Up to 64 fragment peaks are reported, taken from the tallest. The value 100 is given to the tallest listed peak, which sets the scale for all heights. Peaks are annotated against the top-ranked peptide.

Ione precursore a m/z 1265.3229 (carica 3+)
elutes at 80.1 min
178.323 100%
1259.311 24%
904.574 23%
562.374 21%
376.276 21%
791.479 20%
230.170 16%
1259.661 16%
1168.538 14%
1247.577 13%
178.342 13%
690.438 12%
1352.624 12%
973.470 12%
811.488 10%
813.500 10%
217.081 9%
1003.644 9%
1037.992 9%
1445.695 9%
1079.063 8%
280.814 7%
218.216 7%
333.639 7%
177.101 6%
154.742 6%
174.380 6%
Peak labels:
  376.276 y1 +K[TMT6plex]
  562.374 y3 +SV
  690.438 y4 +Q
  791.479 y5 +T
  904.574 y6 +L
  1003.644 y7 +V
  217.081 b2 +SE
  973.470 b14++
  1037.992 b15++ +E
  1168.538 b17++ +FN
  1247.577 b19++ +TG
  1445.695 b23++
  1259.311 parent-H2O+++
  1259.661 parent-NH3+++
  230.170 whole tag
Putative peptide: SEMTPEELQK[TMT6plex]REEEEFNTGPLSVLTQSVK[TMT6plex]
Certainty: 90%
Other candidates: none close
Error: -0.8 ppm; Explained intensity: 54%; Backbone bonds with an ion: 11 of 28; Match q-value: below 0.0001; Source protein: Small nuclear ribonucleoprotein Sm D2 (SNRPD2, P62316)

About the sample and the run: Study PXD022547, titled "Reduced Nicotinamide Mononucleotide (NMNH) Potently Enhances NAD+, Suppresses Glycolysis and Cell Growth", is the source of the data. Sample source (organism): Homo sapiens. The sample: material: cultured cells. The peptides result from digestion with trypsin. Instrument: Orbitrap Fusion Lumos; fragmentation: HCD.